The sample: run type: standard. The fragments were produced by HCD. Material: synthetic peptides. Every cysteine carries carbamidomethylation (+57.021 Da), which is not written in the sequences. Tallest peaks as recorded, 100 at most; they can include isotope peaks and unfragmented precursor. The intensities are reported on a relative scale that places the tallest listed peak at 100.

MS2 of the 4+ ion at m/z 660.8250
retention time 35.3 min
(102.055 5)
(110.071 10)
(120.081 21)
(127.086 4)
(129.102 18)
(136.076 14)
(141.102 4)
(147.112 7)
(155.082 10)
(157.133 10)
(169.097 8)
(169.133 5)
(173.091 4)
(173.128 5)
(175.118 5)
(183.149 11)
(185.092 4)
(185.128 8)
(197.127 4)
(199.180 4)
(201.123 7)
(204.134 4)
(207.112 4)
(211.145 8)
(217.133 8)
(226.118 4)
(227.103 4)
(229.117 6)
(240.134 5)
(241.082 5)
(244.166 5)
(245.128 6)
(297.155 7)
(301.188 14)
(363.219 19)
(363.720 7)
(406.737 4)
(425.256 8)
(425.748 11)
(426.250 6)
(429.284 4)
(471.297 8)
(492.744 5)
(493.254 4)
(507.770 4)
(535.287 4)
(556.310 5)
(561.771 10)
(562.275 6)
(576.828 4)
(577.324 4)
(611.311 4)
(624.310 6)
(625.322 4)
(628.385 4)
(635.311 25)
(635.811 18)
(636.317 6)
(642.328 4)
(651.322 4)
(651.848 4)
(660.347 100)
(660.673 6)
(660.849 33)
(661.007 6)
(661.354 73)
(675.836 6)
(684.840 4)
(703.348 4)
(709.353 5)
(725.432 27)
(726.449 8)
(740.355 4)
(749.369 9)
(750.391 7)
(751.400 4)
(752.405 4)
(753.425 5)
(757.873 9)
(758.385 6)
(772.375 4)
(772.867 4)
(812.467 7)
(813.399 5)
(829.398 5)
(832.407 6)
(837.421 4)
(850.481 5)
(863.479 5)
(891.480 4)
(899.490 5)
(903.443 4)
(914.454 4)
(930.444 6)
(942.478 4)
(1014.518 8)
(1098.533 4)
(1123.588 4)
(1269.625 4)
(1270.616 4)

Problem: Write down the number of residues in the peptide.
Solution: It contains 25 residues.

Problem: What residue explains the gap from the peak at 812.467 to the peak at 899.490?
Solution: The two peaks differ by 87.023; this matches serine (S), residue mass 87.032.

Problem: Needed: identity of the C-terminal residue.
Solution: Residue: lysine (K).

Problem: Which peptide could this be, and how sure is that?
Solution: FPISSHLSDLGDVEEDSSPAQKPGK
P(correct): 0.99

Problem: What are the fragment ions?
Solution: 147.112 is y(1) | 204.134 is y(2) | 301.188 is y(3) | 429.284 is y(4) | 628.385 is y(6) | 725.432 is y(7) | 363.219 is y(7)++ | 812.467 is y(8) | 406.737 is y(8)++ | 899.490 is y(9) | 1014.518 is y(10) | 507.770 is y(10)++ | 772.375 is y(15)++ | 1098.533 is y(21)++ | 245.128 is b(2) | 492.744 is b(9)++ | 1269.625 is b(12) | 635.311 is b(12)++ | 684.840 is b(13)++ | 749.369 is b(14)++ | 129.102 is y(1)-H2O | 651.322 is b(6)-H2O | 675.836 is b(13)-H2O++ | 740.355 is b(14)-H2O++ | 217.133 is a(2) | 297.155 is int. PAQ | 102.055 is imm. E | 110.071 is imm. H | 120.081 is imm. F | 363.720 is y(7)++ isotope | 635.811 is b(12)++ isotope | 636.317 is b(12)++ 2nd isotope